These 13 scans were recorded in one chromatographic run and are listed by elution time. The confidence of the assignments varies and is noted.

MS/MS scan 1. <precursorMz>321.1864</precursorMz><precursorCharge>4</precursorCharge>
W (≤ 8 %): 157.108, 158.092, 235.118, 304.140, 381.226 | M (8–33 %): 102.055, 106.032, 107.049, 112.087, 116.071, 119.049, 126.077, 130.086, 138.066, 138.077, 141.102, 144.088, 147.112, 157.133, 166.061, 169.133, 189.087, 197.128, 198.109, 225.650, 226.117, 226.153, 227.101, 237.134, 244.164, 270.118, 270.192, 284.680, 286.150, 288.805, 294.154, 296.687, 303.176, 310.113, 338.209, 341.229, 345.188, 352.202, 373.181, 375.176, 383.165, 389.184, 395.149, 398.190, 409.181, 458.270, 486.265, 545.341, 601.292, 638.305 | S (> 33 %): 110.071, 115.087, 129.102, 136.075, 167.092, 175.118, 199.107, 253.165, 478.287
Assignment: LRSEIDH(+57.02)VKK
Posterior probability: 0.30
Other contenders: LRSEIDHVK(+57.02)K 0.05
The doubt is over which residue is modified.
Interpreted peaks for the first candidate: {"imm(E)": 102.055, "imm(H)": 110.071, "imm(R-NH3)": 112.087, "y1-H2O": 129.102, "y1-NH3": 130.086, "y1": 147.112, "b2-NH3": 253.165, "b2": 270.192, "y4++": 284.680, "a4": 458.270, "b4": 486.265}

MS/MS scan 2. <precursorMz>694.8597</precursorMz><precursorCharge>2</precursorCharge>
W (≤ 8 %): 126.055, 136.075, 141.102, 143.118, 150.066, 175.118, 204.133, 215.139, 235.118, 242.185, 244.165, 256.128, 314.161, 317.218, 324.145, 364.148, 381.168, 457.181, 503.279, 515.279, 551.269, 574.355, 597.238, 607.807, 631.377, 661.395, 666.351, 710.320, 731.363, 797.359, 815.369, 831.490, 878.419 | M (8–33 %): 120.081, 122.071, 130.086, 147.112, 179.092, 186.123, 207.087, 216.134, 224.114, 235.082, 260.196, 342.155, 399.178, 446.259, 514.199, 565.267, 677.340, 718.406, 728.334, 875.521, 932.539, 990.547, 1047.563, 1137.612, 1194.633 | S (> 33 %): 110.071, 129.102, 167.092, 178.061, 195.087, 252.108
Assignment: unknown

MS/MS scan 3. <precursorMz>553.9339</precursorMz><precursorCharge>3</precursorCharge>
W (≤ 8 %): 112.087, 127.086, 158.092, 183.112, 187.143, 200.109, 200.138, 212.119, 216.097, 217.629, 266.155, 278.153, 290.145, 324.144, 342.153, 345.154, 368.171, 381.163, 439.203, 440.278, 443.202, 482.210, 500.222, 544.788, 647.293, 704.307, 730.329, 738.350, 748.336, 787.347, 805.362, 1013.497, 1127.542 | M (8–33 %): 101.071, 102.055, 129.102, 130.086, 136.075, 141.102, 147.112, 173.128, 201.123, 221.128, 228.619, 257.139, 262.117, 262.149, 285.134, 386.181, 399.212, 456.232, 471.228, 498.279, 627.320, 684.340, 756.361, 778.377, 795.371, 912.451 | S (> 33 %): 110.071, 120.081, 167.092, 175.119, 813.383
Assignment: TFHFNTVEEVH(+57.02)SR
Posterior probability: 0.65
Other contenders: TFHFNTVEE(+57.02)VHSR 0.05; TFHFNTVE(+57.02)EVHSR 0.05
The doubt is over which residue is modified.
Interpreted peaks for the first candidate: {"imm(E)": 102.055, "imm(H)": 110.071, "imm(R-NH3)": 112.087, "imm(F)": 120.081, "y1-NH3": 158.092, "internal TV-CO": 173.128, "y1": 175.119, "internal TV-H2O": 183.112, "internal TV": 201.123, "internal NT": 216.097, "a2": 221.128, "y3++": 228.619, "internal FH-CO": 257.139, "internal FN": 262.117, "y2": 262.149, "y4++": 278.153, "internal FH": 285.134, "b3-H2O": 368.171, "b3": 386.181, "y3-NH3": 439.203, "y3": 456.232, "y11+++": 471.228, "internal HFNT": 500.222, "b5": 647.293, "y5": 684.340, "b6-H2O": 730.329, "b6": 748.336, "y6-H2O": 795.371, "y6": 813.383, "y7": 912.451, "y8": 1013.497, "y9": 1127.542}

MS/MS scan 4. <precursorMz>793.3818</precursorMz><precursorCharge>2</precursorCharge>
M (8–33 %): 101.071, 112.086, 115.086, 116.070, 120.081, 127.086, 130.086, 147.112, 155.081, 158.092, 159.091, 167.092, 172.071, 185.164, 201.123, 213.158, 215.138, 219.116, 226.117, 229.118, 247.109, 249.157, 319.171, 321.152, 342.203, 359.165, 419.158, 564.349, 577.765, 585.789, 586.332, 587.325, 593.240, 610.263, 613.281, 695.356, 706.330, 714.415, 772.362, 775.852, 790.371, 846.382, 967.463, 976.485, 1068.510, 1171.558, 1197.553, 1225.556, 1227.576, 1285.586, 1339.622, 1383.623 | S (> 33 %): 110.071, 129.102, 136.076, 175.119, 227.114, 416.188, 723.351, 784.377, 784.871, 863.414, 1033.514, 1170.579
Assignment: (+57.02)-SRDHGLPGYNAWR
Posterior probability: 0.60
Other contenders: SRD(+57.02)HGLPGYNAWR 0.05
The doubt is over which residue is modified.
Interpreted peaks for the first candidate: {"imm(H)": 110.071, "imm(R-NH3)": 112.086, "internal PG-CO": 127.086, "imm(Y)": 136.076, "internal PG": 155.081, "y1-NH3": 158.092, "imm(W)": 159.091, "y1": 175.119, "b3": 416.188, "b10++": 577.765, "y10++": 585.789, "b5-NH3": 593.240, "b5": 610.263, "b11++": 613.281, "a6": 695.356, "b12++": 706.330, "b6": 723.351, "prec-H2O++": 784.377, "prec-NH3++": 784.871, "y7-NH3": 846.382, "y7": 863.414, "y8": 976.485, "y9": 1033.514, "y10": 1170.579, "b11": 1225.556, "y11": 1285.586}

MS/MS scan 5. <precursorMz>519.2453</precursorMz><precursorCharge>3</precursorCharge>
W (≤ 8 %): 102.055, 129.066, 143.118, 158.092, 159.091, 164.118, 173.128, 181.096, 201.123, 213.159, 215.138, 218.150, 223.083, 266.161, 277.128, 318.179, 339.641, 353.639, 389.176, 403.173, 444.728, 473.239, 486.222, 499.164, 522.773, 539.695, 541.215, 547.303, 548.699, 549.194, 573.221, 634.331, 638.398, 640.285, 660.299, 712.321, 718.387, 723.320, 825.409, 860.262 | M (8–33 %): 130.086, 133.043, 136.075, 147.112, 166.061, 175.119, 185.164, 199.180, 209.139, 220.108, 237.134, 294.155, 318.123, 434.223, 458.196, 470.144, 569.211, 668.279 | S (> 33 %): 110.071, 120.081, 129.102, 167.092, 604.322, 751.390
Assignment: VHC(+57.02)D(+57.02)VHFGLVC(+57.02)R
Posterior probability: 0.40
Other contenders: VH(+57.02)C(+57.02)DVHFGLVC(+57.02)R 0.15; (+57.02)-VHC(+57.02)DVHFGLVC(+57.02)R 0.15; VHC(+57.02)DVH(+57.02)FGLVC(+57.02)R 0.05
The doubt is over which residue is modified.
Interpreted peaks for the first candidate: {"imm(H)": 110.071, "imm(F)": 120.081, "imm(C(cam))": 133.043, "y1-NH3": 158.092, "y1": 175.119, "internal LV-CO": 185.164, "a2": 209.139, "internal LV": 213.159, "b2": 237.134, "y5-NH3++": 294.155, "y2-NH3": 318.123, "internal FGL": 318.179, "b6++": 403.173, "y7++": 444.728, "internal HC(+57.02)D(+57.02)": 470.144, "y11+++": 486.222, "a4": 541.215, "y4": 547.303, "b4": 569.211, "y5": 604.322, "a5": 640.285, "y10++": 660.299, "b5": 668.279, "y6": 751.390}

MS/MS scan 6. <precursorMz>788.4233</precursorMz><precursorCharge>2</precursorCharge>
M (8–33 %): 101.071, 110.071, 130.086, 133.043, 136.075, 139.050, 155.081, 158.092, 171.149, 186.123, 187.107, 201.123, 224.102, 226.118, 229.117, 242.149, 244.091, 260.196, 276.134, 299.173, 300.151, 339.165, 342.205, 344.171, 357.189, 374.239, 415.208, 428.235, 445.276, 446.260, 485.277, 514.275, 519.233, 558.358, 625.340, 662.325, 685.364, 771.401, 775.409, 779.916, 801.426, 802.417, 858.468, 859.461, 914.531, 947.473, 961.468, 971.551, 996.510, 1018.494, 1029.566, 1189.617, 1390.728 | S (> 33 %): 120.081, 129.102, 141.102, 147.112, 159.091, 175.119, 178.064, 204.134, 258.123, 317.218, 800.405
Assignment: K(+57.02)GGSFQLNELQGLK
Posterior probability: 0.60
Other contenders: (+57.02)-KGGSFQLNELQGLK 0.05
The doubt is over which residue is modified.
Interpreted peaks for the first candidate: {"imm(Q)": 101.071, "imm(F)": 120.081, "y1-H2O": 129.102, "y1-NH3": 130.086, "y1": 147.112, "b2-NH3": 226.118, "y2": 260.196, "internal LQG": 299.173, "y3": 317.218, "y4": 445.276, "y5": 558.358, "b6": 662.325, "b7": 775.409, "prec-NH3++": 779.916, "y8": 914.531, "b9": 1018.494, "y13": 1390.728}

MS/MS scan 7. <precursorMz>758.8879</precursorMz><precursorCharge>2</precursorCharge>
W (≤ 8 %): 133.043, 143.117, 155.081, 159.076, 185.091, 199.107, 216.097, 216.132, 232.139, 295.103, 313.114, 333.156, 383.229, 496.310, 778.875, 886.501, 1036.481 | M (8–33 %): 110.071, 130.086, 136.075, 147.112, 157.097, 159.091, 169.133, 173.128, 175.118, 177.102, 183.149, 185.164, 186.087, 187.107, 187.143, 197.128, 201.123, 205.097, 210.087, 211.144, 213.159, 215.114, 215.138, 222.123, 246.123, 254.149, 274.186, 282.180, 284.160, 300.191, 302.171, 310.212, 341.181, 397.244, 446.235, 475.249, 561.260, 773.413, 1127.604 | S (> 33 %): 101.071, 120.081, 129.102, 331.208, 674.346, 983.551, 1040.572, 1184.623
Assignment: FGQGSGPIVLDD(+57.02)VR
Posterior probability: 0.50
Interpreted peaks: {"imm(Q)": 101.071, "imm(F)": 120.081, "y1": 175.118, "a2": 177.102, "b2": 205.097, "y2": 274.186, "internal PIV": 310.212, "b3": 333.156, "y3": 446.235, "y4": 561.260, "y5": 674.346, "y6": 773.413, "y7": 886.501, "y8": 983.551, "y9": 1040.572, "y10": 1127.604, "y11": 1184.623}

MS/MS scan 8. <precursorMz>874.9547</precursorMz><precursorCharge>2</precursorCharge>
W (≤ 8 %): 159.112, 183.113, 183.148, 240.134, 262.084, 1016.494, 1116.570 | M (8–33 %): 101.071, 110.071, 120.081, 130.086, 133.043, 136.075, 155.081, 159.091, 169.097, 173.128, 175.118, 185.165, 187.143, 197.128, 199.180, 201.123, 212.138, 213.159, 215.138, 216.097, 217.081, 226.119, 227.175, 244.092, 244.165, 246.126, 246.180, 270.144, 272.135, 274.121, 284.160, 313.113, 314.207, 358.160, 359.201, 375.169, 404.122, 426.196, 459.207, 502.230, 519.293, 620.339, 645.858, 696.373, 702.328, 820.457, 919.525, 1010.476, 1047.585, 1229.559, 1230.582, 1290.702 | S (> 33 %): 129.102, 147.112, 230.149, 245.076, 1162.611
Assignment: DELTKN(+0.98)QVSLTC(+57.02)LVK
Posterior probability: 0.99
Interpreted peaks: {"imm(Q)": 101.071, "y1-H2O": 129.102, "y1-NH3": 130.086, "imm(C(cam))": 133.043, "y1": 147.112, "a2": 217.081, "b2": 245.076, "y2": 246.180, "b3": 358.160, "internal LTC(+57.02)": 375.169, "b4": 459.207, "y4": 519.293, "y5": 620.339, "y11++": 645.858, "y12++": 696.373, "b6": 702.328, "y7": 820.457, "y8": 919.525, "b9": 1016.494, "y9": 1047.585, "y10": 1162.611, "y11": 1290.702}

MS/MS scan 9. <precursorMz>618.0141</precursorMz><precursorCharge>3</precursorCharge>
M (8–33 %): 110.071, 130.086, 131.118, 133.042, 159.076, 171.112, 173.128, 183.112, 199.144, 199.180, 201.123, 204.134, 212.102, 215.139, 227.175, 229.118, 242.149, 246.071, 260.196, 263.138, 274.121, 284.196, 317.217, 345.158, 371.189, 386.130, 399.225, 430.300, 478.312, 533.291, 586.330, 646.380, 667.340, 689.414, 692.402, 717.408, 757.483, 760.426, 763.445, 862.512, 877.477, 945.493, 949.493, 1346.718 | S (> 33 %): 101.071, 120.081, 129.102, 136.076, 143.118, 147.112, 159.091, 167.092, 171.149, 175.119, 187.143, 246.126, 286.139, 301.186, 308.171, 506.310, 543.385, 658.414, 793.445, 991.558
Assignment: VVLH(+57.02)PNYSQVDIGLIK
Posterior probability: 0.70
Interpreted peaks: {"imm(Q)": 101.071, "imm(H)": 110.071, "y1-H2O": 129.102, "y1-NH3": 130.086, "imm(Y)": 136.076, "y1": 147.112, "a2": 171.149, "y3++": 187.143, "b2": 199.144, "y2": 260.196, "internal IGL": 284.196, "internal DIG": 286.139, "internal DIGL": 399.225, "y4": 430.300, "a4": 478.312, "b4": 506.310, "y5": 543.385, "y6": 658.414, "b6": 717.408, "y7": 757.483, "b8-H2O": 949.493, "y12": 1346.718}

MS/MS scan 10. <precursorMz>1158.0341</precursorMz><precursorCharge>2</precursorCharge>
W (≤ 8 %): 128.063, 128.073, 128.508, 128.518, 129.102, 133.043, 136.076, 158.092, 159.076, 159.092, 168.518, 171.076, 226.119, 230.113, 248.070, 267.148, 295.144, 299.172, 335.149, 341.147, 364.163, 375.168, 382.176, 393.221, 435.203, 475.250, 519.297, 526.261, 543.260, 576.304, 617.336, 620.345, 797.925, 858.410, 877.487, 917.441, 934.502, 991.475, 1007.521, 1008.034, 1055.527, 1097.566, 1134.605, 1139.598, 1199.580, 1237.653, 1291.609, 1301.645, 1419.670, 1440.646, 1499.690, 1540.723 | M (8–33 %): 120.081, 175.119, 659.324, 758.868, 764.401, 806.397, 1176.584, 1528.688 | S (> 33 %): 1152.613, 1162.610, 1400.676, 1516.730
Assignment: FFSASC(+57.02)VPGADK(+57.02)GQFPNLC(+57.02)R
Posterior probability: 0.75
Interpreted peaks: {"imm(F)": 120.081, "imm(C(cam))": 133.043, "y1-NH3": 158.092, "y1": 175.119, "internal PGA": 226.119, "a2": 267.148, "b2": 295.144, "y2": 335.149, "internal PGAD": 341.147, "b3-H2O": 364.163, "b3": 382.176, "b4-H2O": 435.203, "internal PGADK(+57.02)": 526.261, "y5": 659.324, "y13++": 758.868, "y6": 806.397, "y8": 991.475, "y9": 1176.584, "y10": 1291.609, "y12": 1419.670, "y13-NH3": 1499.690, "y13": 1516.730}

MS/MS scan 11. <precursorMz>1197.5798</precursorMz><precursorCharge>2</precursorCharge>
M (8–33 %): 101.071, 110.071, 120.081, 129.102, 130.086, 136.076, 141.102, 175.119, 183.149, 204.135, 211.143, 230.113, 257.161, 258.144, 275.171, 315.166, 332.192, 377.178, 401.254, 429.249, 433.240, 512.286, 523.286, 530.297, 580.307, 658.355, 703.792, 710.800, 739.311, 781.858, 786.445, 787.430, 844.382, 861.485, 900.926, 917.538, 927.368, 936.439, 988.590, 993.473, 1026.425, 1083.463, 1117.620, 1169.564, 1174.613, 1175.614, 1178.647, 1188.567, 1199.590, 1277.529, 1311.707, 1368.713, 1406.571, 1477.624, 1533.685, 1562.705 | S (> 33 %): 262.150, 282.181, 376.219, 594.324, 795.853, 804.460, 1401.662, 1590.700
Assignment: KGDTFSC(+57.02)MVGH(+57.02)EALPLAFTQK
Posterior probability: 0.75
Interpreted peaks: {"imm(Q)": 101.071, "imm(H)": 110.071, "imm(F)": 120.081, "y1-H2O": 129.102, "y1-NH3": 130.086, "internal LP-CO": 183.149, "internal LP": 211.143, "internal TQ": 230.113, "y2-H2O": 257.161, "y2-NH3": 258.144, "y2": 275.171, "internal ALP": 282.181, "y3": 376.219, "internal FTQ": 377.178, "internal PLAF": 429.249, "y4": 523.286, "internal PLAFT": 530.297, "y5": 594.324, "internal PLAFTQ": 658.355, "b12++": 703.792, "b13++": 739.311, "y7-H2O": 786.445, "y7-NH3": 787.430, "b14++": 795.853, "y7": 804.460, "b15++": 844.382, "b16++": 900.926, "y8": 917.538, "b8": 927.368, "b17++": 936.439, "y9": 988.590, "b9": 1026.425, "b10": 1083.463, "y10": 1117.620, "prec-H2O++": 1188.567, "b11": 1277.529, "y11": 1311.707, "y12": 1368.713, "b12": 1406.571, "b13": 1477.624, "a14": 1562.705, "b14": 1590.700}

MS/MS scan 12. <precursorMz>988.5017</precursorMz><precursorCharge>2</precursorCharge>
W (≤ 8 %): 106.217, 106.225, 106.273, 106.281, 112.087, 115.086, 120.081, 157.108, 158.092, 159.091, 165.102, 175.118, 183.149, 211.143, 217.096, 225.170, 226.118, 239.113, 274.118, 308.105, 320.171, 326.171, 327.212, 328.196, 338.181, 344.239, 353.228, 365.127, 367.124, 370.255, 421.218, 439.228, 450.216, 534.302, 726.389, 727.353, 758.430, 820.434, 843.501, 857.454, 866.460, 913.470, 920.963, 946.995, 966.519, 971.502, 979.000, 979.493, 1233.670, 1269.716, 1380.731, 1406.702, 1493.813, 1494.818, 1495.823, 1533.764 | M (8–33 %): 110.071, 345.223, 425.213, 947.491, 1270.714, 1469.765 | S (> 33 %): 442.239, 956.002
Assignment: RLGN(+0.98)GVQC(+57.02)LAM(+15.99)GWGLLGR picked at isotope +1
Posterior probability: 0.55
Interpreted peaks: {"imm(R-NH3)": 112.087, "y1-H2O": 157.108, "y1-NH3": 158.092, "imm(W)": 159.091, "y1": 175.118, "b3": 327.212, "y3-NH3": 328.196, "y3": 345.223, "b4-NH3": 425.213, "b4": 442.239, "b7": 726.389, "y7": 758.430, "prec-CH4SO++": 956.002, "prec-H2O++": 979.000, "prec-NH3++": 979.493, "y14-CH4SO": 1469.765, "y14": 1533.764}

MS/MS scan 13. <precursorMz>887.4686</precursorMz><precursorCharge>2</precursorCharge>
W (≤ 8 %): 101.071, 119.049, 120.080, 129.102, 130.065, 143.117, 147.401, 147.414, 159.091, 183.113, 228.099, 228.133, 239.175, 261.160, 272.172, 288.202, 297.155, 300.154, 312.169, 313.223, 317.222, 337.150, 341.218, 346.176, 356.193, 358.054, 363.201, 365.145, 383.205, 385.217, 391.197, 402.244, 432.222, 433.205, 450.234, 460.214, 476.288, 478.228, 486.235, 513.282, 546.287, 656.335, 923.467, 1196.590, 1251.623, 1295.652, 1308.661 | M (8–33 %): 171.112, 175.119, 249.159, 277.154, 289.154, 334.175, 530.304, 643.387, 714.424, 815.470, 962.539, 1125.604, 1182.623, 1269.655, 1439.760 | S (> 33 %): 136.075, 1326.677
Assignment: no confident match

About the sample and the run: Species listed for the study: Mycobacterium tuberculosis and Homo sapiens. Proteins digested by filter-aided sample preparation (FASP) with trypsin; shotgun LC-MS/MS on an Ultimate 3000 nano-LC coupled to a Q Exactive mass spectrometer, data-dependent acquisition. Conditions of this sample: extract: FASP tryptic digest. Digestion of the proteins employed trypsin. Instrument used: Q Exactive. Fragmentation used: HCD.